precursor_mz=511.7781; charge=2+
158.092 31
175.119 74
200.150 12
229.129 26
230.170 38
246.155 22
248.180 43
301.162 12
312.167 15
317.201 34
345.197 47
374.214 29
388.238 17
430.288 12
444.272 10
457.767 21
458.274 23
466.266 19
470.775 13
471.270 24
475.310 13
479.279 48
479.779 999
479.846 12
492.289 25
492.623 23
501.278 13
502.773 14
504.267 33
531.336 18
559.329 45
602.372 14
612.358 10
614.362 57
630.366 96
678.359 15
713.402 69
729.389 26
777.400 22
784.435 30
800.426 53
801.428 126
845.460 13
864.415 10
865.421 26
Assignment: [TMT6plex]-DLTAM[Oxidation]AR
Assignment confidence: near certain
PTMs: a TMT 6/10/11-plex tag on the N-terminus and oxidation on M5; Elemental formula: C39[13C]4H76N11[15N]O14S; Monoisotopic mass: 1021.5429 Da; Explained intensity: 72%; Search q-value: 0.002; Observed mass: 1021.542 Da; Residues whose order the peaks leave open: L2-T3
Ions assigned: y(1) 175.119, y(2) 246.155, y(6) 678.359, b(1) 345.197, b(3) 559.329, b(4) 630.366, b(5) 777.400, y(1)-17 158.092, y(2)-17 229.129, y(5)-64 501.278, y(6)-64 614.362, b(4)-18 612.358, b(5)-64 713.402, b(6)-64 784.435, a(1) 317.201, a(2) 430.288, a(3) 531.336, a(4) 602.372, precursor-64^2+ 479.779, precursor-18^2+ 502.773, tag ion 230.170

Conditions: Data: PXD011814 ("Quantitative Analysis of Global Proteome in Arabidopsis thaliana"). Sample species: Arabidopsis thaliana. Sample details: material: seedling. The proteins had been digested by trypsin. These are HCD spectra acquired on Q Exactive.